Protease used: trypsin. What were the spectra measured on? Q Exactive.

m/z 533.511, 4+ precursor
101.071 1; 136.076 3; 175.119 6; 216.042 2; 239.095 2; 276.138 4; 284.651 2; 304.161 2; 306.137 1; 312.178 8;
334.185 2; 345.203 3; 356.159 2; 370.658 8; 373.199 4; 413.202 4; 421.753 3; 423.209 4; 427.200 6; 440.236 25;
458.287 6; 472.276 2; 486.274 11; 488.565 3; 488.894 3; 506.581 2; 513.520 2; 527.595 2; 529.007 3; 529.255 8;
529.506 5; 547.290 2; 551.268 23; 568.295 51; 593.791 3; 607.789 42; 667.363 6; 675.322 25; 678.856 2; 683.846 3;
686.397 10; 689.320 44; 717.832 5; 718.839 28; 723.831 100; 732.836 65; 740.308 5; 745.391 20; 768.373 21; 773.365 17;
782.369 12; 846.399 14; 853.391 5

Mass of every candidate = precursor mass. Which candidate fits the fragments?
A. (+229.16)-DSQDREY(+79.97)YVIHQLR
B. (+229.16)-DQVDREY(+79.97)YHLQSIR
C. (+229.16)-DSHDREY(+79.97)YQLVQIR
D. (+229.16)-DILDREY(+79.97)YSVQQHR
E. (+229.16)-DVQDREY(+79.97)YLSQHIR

Candidate D. Matching b and y ions: 3 for A, 2 for B, 2 for C, 17 for D and 2 for E.

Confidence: high, 90%
Alternative assignments: (+229.16)-DILDREYY(+79.97)SVQQHR, very low, 5%
Explained peaks for the first candidate: 723.83 = b9-H2O^2, 732.84 = b9^2, 568.30 = y4, 689.32 = b8^2, 607.79 = b7^2, 440.24 = y3, 551.27 = y4-NH3, 773.37 = b10-H2O^2, 846.40 = b11^2, 782.37 = b10^2, 486.27 = b6^2, 686.40 = b4, 312.18 = y2, 529.26 = precursor-NH3^4, 667.36 = y5, 175.12 = y1, 458.29 = b2, 529.51 = precursor-NH3^4 isotope, 423.21 = y3-NH3, 276.14 = y4-NH3^2, 421.75 = b5^2, 136.08 = imm. Y, 345.20 = b1, 529.01 = precursor-H2O^4, 216.04 = imm. Y(ph), 284.65 = y4^2, 334.19 = y5^2, 101.07 = imm. Q